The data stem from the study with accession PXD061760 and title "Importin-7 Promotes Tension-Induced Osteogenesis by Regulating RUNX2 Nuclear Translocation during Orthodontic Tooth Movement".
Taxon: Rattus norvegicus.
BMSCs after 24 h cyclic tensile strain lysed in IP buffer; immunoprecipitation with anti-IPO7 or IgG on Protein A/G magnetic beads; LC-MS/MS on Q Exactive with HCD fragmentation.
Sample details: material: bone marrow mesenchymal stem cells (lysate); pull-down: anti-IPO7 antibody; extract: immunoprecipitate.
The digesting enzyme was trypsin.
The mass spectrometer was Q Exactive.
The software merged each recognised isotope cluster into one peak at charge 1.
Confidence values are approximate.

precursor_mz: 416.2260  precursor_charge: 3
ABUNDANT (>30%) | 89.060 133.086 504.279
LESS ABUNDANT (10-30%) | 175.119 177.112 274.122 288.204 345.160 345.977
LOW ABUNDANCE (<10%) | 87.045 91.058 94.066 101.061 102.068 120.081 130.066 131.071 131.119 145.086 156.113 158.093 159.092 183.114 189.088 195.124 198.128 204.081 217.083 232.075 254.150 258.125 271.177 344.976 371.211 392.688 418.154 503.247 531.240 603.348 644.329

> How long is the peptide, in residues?
10 amino acid residues.

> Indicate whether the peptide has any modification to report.
Yes, it carries carbamidomethylation on C2.

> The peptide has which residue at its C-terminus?
R, that is, arginine.

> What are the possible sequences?
LC(+57.02)AWLVSELR (99%)

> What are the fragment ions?
- y1-17, 158.09
- imm(W), 159.09
- y1, 175.12
- y2-17, 271.18
- b2, 274.12
- y2, 288.20
- b3, 345.16
- AWL internal, 371.21
- C(+57.02)AW internal, 418.15
- a4, 503.25
- y4, 504.28
- b4, 531.24
- y5, 603.35
- b5, 644.33

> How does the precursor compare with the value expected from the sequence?
From the calculated m/z, 416.2253, an error of +1.8 ppm follows.

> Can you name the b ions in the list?
b2, b3, b4 and b5.

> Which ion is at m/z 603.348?
Assignment for m/z 603.348: y5, i.e. the last 5 residues (VSELR), charge 1+.